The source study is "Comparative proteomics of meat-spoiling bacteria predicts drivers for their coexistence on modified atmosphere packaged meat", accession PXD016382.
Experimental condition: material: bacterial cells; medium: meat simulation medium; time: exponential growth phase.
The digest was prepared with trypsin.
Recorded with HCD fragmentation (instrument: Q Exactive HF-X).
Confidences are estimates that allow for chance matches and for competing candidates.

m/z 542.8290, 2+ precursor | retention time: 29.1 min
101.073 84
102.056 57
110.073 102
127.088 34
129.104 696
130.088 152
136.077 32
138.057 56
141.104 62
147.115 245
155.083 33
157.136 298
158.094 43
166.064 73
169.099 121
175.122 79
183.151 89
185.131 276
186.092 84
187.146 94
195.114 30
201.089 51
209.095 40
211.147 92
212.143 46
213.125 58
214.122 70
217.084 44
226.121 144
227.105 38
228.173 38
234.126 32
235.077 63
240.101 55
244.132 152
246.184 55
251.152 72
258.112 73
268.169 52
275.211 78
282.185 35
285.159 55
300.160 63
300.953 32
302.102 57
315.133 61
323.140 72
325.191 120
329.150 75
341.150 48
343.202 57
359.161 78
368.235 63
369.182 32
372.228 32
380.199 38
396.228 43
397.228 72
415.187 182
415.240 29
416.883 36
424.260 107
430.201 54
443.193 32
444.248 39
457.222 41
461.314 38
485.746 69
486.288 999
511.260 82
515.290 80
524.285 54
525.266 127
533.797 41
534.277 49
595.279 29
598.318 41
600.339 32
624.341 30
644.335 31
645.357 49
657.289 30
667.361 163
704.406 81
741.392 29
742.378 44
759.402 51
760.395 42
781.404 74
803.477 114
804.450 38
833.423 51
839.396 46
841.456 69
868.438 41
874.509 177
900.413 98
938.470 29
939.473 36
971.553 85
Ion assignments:
imm Q 101.07
y_1-H2O 129.10
y_1-NH3 130.09
y_1 147.12
a_2 183.15
b_2 211.15
internal-PAV 268.17
y_2 275.21
b_3 282.19
internal-PAVQ 396.23
internal-VQDS 430.20
y_4 461.31
y_9++ 486.29
internal-PAVQD 511.26
b_6 624.34
y_6 704.41
y_7 803.48
y_8 874.51
Peptide call: IPAVQDSVKK (99%)
Elemental formula: C48H85N13O15
Theoretical neutral mass: 1083.6288 Da
Backbone bonds with an ion: 7 of 9
Observed mass: 1083.643 Da